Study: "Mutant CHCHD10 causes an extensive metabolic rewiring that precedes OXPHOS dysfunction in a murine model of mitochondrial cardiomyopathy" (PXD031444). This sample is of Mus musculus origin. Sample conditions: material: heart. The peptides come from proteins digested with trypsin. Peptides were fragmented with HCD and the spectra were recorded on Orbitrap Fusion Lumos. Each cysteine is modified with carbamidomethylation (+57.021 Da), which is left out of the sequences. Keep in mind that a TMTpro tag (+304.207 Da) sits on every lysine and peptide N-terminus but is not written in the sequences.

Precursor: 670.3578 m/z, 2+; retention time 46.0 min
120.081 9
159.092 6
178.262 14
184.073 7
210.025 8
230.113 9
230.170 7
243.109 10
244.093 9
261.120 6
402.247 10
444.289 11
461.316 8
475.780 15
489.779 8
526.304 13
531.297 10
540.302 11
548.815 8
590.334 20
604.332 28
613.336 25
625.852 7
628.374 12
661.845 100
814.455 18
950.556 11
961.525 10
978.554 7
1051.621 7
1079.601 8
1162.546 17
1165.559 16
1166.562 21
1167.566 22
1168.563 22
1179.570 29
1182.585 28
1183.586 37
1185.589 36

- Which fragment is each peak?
  120.08 -> imm. F | 159.09 -> imm. W | 243.11 -> y(2)-H2O | 244.09 -> y(2)-NH3 | 261.12 -> y(2) | 461.32 -> b(1) | 489.78 -> b(5)^2+ | 531.30 -> b(6)-H2O^2+ | 540.30 -> b(6)^2+ | 604.33 -> b(7)^2+ | 628.37 -> b(3)-NH3 | 661.85 -> parent-NH3^2+ | 814.46 -> b(4)-NH3 | 950.56 -> a(5) | 961.53 -> b(5)-NH3 | 978.55 -> b(5) | 1079.60 -> b(6)

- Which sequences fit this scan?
    RPSWFTQN (0.98)

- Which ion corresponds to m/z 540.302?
  The peak at m/z 540.302 belongs to b(6)^2+, i.e. the first 6 residues (RPSWFT), charge 2+.

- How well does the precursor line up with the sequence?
  A theoretical m/z of 670.3575 puts the error at +0.4 ppm.